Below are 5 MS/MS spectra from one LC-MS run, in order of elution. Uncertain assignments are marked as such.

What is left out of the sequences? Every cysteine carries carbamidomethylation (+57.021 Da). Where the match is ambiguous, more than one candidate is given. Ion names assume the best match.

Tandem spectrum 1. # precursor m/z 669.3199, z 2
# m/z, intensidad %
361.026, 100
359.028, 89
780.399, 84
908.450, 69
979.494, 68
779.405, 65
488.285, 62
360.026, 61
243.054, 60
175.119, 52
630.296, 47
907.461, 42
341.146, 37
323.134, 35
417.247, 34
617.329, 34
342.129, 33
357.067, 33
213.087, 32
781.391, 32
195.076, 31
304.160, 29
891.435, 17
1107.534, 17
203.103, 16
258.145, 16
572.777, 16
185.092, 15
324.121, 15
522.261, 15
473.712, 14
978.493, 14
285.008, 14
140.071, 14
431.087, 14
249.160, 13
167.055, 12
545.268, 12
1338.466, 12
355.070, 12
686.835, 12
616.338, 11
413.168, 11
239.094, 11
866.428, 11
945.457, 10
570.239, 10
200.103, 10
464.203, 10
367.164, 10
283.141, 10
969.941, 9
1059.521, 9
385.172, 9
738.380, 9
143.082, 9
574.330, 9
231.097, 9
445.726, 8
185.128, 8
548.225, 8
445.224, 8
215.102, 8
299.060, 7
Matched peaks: y1 +R (175.119), y2 +E (304.160), y3 +L (417.247), y4 +A (488.285), y5 +Q (616.338), y6 +Y (779.405), y7 +Q[Deamidated] (908.450), y8 +A (979.494), y9 +Q (1107.534), b2 +ET (231.097), y7-NH3 (891.435), y7-H2O^2+ (445.726), y9-H2O^2+ (545.268), b2-H2O (213.087), b3-H2O (341.146), b3-NH3 (342.129), b4-NH3 (413.168), a2 (203.103)
Sequences that fit: {"ETQAQ[Deamidated]YQALER": "55%", "ETQ[Deamidated]AQYQALER": "25%", "ETQAQYQ[Deamidated]ALER": "15%"}
The peaks do not settle the modification site.
Neutral mass: 1336.625 Da

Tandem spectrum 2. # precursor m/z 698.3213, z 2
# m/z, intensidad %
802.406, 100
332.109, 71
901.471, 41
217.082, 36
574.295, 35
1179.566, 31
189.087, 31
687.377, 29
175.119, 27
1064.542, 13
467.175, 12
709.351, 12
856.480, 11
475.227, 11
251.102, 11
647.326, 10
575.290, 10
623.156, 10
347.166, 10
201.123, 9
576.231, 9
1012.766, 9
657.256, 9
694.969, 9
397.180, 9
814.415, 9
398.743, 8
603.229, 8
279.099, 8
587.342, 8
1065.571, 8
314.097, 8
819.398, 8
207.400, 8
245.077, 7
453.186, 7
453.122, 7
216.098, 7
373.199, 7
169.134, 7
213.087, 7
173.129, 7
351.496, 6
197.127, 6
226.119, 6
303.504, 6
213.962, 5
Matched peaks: y1 +R (175.119), y3 +GN[Deamidated] (347.166), y4 +Q (475.227), y5 +V (574.295), y6 +I (687.377), y7 +D (802.406), y8 +V (901.471), y9 +Y (1064.542), y10 +D (1179.566), b2 +SE (217.082), b3 +D (332.109), b3-H2O (314.097), b5-H2O (576.231), a2 (189.087), internal ED (245.077), internal DY-CO (251.102), internal DY (279.099)
Sequences that fit: {"SEDYVDIVQGN[Deamidated]R": "95%"}
Modified residues: deamidation on N11
Error: -2.4 ppm
Neutral mass: 1394.628 Da

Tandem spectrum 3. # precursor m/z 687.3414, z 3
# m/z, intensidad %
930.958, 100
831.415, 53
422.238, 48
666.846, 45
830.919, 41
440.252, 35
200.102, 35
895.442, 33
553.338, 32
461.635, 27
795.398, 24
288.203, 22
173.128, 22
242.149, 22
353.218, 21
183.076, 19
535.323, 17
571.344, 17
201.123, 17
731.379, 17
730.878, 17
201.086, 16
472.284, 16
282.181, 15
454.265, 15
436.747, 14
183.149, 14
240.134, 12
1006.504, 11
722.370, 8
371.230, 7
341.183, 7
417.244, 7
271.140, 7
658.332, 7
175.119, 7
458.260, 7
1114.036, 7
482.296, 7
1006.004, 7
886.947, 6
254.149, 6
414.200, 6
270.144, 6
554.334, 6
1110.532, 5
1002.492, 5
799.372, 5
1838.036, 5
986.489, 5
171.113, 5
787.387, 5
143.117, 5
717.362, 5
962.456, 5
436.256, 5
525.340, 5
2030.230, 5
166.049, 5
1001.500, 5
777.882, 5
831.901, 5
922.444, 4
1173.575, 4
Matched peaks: y1 +R (175.119), y2 +L (288.203), y3 +E (417.244), y7^2+ (436.747), y11^2+ (666.846), y12^2+ +Q (730.878), y13^2+ +Q[Deamidated] (795.398), y14^2+ +A (830.919), y15^2+ +E (895.442), y16^2+ +A (930.958), b2 +AQ (200.102), b3 +A (271.140), y11-NH3^2+ (658.332), y12-NH3^2+ (722.370), y16-NH3^2+ (922.444), b2-NH3 (183.076), internal AE (201.086), y12^2+ 13C (731.379), y14^2+ 13C (831.415)
Sequences that fit: {"AQAEAQ[Deamidated]QPTFDALRDELR": "80%", "AQAEAQQ[Deamidated]PTFDALRDELR": "20%"}
The peaks do not settle the modification site.
Neutral mass: 2059.002 Da

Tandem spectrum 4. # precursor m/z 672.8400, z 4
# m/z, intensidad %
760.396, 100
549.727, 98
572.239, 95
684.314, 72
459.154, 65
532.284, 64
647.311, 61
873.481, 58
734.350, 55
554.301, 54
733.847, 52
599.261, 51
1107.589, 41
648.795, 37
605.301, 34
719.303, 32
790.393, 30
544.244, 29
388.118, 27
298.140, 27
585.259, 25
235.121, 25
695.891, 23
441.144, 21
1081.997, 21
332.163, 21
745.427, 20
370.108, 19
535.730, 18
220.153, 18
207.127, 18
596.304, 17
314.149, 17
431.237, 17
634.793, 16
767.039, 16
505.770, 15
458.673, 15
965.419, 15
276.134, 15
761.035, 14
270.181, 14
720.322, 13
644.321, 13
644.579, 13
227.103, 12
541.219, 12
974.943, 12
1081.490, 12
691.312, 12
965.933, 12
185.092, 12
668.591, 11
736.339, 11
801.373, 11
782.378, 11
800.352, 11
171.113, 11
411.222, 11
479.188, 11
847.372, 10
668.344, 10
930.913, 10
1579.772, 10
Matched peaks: y5 (431.237), y6 +T (532.284), y7 +D (647.311), y8 +L (760.396), y9 +I (873.481), y10^2+ +H (505.770), y11 +P (1107.589), y11^2+ (554.301), y14^2+ +AVL (695.891), y15^2+ +V (745.427), b13-H2O^2+ (782.378), internal VVA (270.181)
Sequences that fit: {"[Acetyl]-TCEEHQLCVVAVLPHILDTGAAGR": "90%"}
Modified residues: acetylation on the N-terminus
Error: +5.6 ppm
Neutral mass: 2687.331 Da

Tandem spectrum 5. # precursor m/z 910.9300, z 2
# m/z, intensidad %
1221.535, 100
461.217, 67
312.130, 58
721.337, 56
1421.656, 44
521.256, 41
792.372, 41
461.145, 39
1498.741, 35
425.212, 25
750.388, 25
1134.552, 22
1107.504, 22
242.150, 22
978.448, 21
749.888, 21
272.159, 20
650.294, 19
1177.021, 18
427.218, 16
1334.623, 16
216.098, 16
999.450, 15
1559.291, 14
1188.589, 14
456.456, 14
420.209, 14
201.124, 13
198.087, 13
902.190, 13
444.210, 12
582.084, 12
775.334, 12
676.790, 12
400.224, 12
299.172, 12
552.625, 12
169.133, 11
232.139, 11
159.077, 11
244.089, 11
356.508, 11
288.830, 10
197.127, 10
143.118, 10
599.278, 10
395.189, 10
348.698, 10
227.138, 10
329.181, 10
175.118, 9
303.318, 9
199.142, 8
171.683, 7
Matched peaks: y4 (420.209), y5 +T (521.256), y6 +Q[Deamidated] (650.294), y7 +A (721.337), y8 +A (792.372), y9 +W (978.448), y10 +E (1107.504), y11 +N (1221.535), y12 +I (1334.623), y13 +S (1421.656), b2 +SA (159.077), b3 +L (272.159), b4 +Q (400.224), internal LQS (329.181), internal SINE (444.210)
Sequences that fit: {"SALQSINEWAAQ[Deamidated]TTDGK": "90%"}
Modified residues: deamidation on Q12
Error: -7.3 ppm
Neutral mass: 1819.845 Da

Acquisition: The sample is from Homo sapiens. Sample conditions: strain: U2OS; material: whole cell lysate; method: SILAC (light vs heavy arginine), Q Exactive Top10 DDA. The protease here was trypsin. Acquired with HCD fragmentation.